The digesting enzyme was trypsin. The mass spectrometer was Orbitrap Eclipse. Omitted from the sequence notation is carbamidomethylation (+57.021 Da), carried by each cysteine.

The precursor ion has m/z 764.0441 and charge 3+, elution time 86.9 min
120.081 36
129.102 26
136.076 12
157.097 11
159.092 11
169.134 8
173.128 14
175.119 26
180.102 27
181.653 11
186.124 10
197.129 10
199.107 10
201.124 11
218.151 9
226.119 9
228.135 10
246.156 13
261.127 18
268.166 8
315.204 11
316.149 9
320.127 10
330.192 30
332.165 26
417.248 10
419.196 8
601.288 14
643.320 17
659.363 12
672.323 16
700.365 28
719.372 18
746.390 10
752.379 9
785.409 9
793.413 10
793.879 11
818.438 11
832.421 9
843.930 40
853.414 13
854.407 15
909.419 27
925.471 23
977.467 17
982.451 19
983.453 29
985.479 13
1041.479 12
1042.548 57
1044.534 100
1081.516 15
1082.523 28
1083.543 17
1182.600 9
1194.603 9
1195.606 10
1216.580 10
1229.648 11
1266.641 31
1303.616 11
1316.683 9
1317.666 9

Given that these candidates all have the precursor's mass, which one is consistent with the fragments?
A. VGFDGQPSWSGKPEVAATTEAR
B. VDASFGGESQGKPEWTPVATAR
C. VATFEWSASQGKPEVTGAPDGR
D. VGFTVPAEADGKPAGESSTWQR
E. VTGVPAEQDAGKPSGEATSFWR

Option: A; peptide: VGFDGQPSWSGKPEVAATTEAR. Ion matches (b and y): 11 for A, 2 for B, 1 for C, 3 for D and 2 for E.

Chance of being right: 99%
Marked peaks:
* 175.12 = y1
* 246.16 = y2
* 719.37 = y7
* 818.44 = y8
* 1044.53 = y10
* 1229.65 = y12
* 1316.68 = y13
* 843.93 = y16++
* 157.10 = b2
* 419.20 = b4
* 672.32 = b13++
* 129.10 = a2
* 320.13 = internal GFD
* 643.32 = internal PSWSGK
* 120.08 = F immonium
* 159.09 = W immonium
Likely also present: LM[Oxidation]ALVEYSADEIR (2+), giving b2 261.13, b3 332.17, y3 417.25, y8 982.45, y9 1081.52, y10 1194.60